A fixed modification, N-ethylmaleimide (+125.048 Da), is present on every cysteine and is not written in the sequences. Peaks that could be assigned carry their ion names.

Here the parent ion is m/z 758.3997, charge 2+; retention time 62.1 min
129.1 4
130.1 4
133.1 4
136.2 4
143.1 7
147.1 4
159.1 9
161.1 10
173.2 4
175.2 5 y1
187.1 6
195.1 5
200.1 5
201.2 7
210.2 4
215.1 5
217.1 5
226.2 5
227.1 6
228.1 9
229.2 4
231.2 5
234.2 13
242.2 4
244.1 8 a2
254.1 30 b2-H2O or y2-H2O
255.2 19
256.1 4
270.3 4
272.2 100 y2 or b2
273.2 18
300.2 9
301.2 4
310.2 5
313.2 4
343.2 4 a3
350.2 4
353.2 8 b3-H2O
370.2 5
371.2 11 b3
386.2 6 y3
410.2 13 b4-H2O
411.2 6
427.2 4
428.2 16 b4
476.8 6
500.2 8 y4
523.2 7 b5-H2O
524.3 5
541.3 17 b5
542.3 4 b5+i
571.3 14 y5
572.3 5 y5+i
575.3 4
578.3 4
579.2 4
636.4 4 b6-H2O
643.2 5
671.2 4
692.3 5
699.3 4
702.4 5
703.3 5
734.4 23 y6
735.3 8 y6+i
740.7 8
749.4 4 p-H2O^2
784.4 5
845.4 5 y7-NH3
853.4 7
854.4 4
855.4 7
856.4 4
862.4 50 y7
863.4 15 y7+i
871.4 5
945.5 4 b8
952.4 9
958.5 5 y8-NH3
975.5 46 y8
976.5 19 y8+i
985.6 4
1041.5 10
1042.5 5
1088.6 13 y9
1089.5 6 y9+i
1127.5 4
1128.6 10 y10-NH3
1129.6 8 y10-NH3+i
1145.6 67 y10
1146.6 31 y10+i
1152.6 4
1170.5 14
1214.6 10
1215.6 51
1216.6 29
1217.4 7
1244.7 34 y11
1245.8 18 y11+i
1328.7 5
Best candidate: [+42.0106]-TQVGLIQYANNPR
Assignment confidence: leaning, 65%

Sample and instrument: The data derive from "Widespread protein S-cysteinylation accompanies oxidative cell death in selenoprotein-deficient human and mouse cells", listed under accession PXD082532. The study's record names Homo sapiens and Mus musculus. Protein cleavage by trypsin. Setup: Orbitrap Fusion Lumos, HCD. Fragment tolerance: 0.5 m/z.